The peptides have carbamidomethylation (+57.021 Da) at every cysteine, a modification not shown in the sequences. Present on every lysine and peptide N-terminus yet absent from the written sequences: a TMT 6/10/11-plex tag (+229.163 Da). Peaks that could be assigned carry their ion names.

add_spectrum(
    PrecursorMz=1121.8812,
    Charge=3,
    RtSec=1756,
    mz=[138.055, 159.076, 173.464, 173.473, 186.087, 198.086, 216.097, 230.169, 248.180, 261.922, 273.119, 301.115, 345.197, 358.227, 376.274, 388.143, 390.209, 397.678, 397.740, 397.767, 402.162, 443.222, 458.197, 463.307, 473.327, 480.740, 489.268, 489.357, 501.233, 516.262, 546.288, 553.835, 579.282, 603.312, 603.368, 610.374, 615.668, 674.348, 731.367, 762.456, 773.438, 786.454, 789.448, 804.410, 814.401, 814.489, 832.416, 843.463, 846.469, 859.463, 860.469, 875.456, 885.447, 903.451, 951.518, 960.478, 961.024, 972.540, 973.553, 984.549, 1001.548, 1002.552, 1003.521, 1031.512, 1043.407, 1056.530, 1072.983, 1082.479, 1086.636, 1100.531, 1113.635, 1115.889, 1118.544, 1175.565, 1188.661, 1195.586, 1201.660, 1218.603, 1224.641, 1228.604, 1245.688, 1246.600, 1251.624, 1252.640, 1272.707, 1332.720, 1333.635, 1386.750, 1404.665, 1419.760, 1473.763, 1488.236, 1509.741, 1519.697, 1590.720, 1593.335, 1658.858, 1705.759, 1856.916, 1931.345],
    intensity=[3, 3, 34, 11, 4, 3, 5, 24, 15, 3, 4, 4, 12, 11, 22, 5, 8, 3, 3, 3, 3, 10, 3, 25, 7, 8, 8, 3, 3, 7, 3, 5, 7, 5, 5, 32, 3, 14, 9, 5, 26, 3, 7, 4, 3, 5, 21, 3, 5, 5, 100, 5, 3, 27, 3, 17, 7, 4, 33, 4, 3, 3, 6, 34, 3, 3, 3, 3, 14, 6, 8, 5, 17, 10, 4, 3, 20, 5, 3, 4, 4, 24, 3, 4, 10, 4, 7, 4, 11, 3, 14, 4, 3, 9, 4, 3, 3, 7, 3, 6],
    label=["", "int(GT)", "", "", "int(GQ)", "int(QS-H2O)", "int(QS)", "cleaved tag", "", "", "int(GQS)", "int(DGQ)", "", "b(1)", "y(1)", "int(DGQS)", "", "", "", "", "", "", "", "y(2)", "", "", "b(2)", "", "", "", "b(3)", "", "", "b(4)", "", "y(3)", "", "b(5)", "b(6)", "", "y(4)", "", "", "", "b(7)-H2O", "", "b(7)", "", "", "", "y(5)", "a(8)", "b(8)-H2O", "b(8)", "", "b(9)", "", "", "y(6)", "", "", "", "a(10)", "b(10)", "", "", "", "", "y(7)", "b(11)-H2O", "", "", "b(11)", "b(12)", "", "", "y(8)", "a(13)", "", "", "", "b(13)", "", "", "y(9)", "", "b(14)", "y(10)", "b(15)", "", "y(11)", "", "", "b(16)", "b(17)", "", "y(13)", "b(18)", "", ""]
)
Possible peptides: {"QMGGAGTAGASGASADADGQSNADLISYFSK": "probable"}
PTMs: only the fixed ones; Formula: C135[13C]8H225N37[15N]2O52S; Calculated monoisotopic mass: 3362.6091 Da; Intensity explained: 68%; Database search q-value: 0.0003; Protein: Nucleoporin NUP49 (NUP49, G0S4X2); Position in protein: 347-377; Species: Chaetomium thermophilum; Measured neutral mass: 3362.622 Da

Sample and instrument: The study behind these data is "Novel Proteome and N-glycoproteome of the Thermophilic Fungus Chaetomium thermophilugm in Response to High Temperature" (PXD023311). The sample is from Thermochaetoides thermophila. Sample conditions: strain: CGMCC 3.17990; material: mycelium; medium: CCM medium; time: 3 days growth; temperature: 30, 50 and 55 °C mixed in one TMT set; fraction: 18. Enzymatic digestion was performed using trypsin. These are HCD spectra acquired on Q Exactive Plus.